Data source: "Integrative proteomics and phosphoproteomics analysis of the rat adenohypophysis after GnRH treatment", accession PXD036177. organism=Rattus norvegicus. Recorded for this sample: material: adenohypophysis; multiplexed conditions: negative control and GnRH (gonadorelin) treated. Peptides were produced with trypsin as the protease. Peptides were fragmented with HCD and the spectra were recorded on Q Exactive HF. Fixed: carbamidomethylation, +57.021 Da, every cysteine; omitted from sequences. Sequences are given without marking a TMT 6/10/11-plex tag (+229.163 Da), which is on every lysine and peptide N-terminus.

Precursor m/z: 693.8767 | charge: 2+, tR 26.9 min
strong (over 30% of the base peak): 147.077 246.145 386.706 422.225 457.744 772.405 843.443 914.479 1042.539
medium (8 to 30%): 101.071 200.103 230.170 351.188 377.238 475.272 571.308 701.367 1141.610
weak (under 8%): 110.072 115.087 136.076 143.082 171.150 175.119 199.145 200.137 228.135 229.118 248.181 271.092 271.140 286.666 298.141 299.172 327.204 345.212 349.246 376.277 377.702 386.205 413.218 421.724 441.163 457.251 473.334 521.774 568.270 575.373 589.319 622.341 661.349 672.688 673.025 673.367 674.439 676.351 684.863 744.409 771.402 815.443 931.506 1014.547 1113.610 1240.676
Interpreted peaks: Imm-Q (101.071) | y1 (147.077) | y2-H2O (228.135) | y2-NH3 (229.118) | intact tag (230.170) | y2 (246.145) | int. AAQ (271.140) | int. PEA (298.141) | int. AQV (299.172) | y3-H2O (327.204) | y3 (345.212) | b3 (475.272) | int. PEAAAQ (568.270) | b5 (701.367) | a6 (744.409) | b6 (772.405) | a7 (815.443) | b7 (843.443) | b8 (914.479) | a9 (1014.547) | b9 (1042.539) | a10 (1113.610) | b10 (1141.610) | b11 (1240.676)
Proposed sequence: GSTPEAAAQVVQ (confidence 0.99)
Mods: only the fixed ones; Chemical formula: C56[13C]4H100N15[15N]O21; Monoisotopic mass: 1385.7353 Da; Share of listed intensity explained: 47%; Bond coverage: 8 of 11; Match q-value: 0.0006; Measured neutral mass: 1385.739 Da; Specificity: one end was not made by the enzyme